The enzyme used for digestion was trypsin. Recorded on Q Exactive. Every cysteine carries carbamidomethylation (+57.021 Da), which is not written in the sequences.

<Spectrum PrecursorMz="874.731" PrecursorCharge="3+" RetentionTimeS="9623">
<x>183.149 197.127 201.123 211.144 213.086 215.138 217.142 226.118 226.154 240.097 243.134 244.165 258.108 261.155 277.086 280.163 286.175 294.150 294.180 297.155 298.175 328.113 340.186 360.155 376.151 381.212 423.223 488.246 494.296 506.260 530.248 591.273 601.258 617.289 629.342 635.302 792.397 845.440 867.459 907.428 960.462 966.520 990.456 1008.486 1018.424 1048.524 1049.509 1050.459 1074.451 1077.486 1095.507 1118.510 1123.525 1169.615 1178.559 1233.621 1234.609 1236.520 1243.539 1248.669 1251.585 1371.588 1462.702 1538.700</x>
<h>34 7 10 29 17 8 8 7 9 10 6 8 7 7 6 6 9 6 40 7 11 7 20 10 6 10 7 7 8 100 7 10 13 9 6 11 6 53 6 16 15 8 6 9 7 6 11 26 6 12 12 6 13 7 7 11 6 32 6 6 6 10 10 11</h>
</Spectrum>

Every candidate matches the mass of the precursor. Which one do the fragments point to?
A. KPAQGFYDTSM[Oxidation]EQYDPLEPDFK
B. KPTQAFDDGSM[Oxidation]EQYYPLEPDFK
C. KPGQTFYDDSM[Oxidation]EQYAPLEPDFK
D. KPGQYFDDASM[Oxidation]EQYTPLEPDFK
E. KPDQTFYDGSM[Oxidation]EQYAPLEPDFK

KPAQGFYDTSM[Oxidation]EQYDPLEPDFK, candidate A.

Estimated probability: 99%
Peak assignments: 294.180 = y2, 506.260 = y4, 635.302 = y5, 845.440 = y7, 423.223 = y7++, 960.462 = y8, 1123.525 = y9, 1251.585 = y10, 226.154 = b2, 629.342 = b6, 792.397 = b7, 907.428 = b8, 1008.486 = b9, 1095.507 = b10, 1371.588 = b12, 488.246 = y4-H2O, 617.289 = y5-H2O, 280.163 = b3-NH3, 990.456 = b9-H2O, 1077.486 = b10-H2O, 1050.459 = b18-NH3++, 183.149 = int(PL-CO), 211.144 = int(PL), 213.086 = int(DP), 215.138 = int(LE-CO), 240.097 = int(EQ-H2O), 243.134 = int(LE), 258.108 = int(EQ), 277.086 = int(M[Oxidation]E), 297.155 = int(PAQ), 340.186 = int(PLE), 360.155 = int(PDF), 376.151 = int(YDP)